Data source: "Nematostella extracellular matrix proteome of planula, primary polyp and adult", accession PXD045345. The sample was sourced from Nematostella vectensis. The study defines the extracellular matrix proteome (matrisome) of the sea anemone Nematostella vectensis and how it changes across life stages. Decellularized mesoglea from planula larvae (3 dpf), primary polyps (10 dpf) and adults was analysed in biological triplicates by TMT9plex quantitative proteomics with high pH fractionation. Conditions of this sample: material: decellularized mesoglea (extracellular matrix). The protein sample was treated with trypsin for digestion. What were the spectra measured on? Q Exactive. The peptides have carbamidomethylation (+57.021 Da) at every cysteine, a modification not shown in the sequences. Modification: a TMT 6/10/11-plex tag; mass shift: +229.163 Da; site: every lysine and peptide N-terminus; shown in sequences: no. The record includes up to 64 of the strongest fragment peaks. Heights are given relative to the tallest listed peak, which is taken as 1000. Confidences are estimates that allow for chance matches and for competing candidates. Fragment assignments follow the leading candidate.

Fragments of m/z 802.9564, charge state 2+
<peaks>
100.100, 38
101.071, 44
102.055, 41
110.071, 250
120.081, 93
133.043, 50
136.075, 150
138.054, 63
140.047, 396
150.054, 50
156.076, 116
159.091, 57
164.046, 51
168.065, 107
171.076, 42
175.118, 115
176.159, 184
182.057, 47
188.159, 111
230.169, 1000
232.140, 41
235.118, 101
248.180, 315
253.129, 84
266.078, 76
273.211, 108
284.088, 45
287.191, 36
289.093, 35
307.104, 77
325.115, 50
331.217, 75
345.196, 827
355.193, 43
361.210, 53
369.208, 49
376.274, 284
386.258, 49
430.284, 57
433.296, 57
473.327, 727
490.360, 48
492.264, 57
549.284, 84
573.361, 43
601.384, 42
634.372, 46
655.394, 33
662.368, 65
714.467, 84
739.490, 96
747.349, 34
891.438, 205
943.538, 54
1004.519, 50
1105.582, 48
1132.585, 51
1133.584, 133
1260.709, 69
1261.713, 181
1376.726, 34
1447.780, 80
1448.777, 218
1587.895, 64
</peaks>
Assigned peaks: 376.274 -> y1, 473.327 -> y2, 601.384 -> y3, 714.467 -> y4, 943.538 -> y7, 1260.709 -> y10, 345.196 -> b1, 492.264 -> b2, 549.284 -> b3, 662.368 -> b4, 891.438 -> b7, 1004.519 -> b8, 1132.585 -> b9, 634.372 -> a4, 101.071 -> Q immonium, 120.081 -> F immonium, 230.169 -> tag ion
Plausible peptides:
1) N(deam)FGIGGDIQPK [99%]
Modifications: deamidation on N1; Elemental formula: C67[13C]8H119N15[15N]2O21; Theoretical neutral mass: 1603.8976 Da; Error: +0.4 ppm; Bond coverage: 8 of 10; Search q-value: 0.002; From protein: 60S ribosomal protein L7a (NEMVEDRAFT_v1g236492, A7RN14); Protein's organism: Nematostella vectensis; Order not fixed by the main ion series: G5-D7